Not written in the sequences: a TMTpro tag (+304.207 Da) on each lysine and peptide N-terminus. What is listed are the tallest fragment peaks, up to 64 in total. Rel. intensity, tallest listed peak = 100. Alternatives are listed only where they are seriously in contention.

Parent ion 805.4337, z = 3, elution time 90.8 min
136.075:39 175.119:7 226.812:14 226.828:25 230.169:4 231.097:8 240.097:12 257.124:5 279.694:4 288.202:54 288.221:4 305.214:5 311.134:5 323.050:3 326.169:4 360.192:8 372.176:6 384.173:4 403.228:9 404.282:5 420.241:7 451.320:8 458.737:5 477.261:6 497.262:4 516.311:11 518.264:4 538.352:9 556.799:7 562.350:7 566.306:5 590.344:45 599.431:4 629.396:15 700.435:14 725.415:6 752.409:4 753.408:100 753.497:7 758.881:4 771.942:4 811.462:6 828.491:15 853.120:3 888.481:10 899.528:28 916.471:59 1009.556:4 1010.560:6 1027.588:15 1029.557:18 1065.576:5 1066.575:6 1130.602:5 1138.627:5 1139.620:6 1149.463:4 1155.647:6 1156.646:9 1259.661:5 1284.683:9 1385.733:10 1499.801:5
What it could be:
1. DGLYYLTEQQAQAILDLR, 99%
Calculated monoisotopic mass: 2413.2814 Da
Precursor error: -0.9 ppm
Backbone bonds with an ion: 17 of 17
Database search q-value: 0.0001
Order not shown by the fragments: none
Fragment ions: b_4 at 753.408; b_5 at 916.471; y_2 at 288.202; b_3 at 590.344; immonium Y at 136.075; y_8 at 899.528; b_6 at 1029.557; y_7 at 828.491; y_5 at 629.396; y_9 at 1027.588; y_6 at 700.435; y_4 at 516.311; a_5 at 888.481; y_12 at 1385.733; y_11 at 1284.683; y_3 at 403.228; int(TE) at 231.097; a_3 at 562.350; y_1 at 175.119; b_1 at 420.241; y_7-NH3 at 811.462; y_9-NH3 at 1010.560; b_2 at 477.261; a_4 at 725.415; y_10 at 1155.647; int(QQ) at 257.124; b_7 at 1130.602; y_10-NH3 at 1138.627; intact tag at 305.214

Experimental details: Protein digestion was performed with trypsin. Run on Orbitrap Fusion Lumos.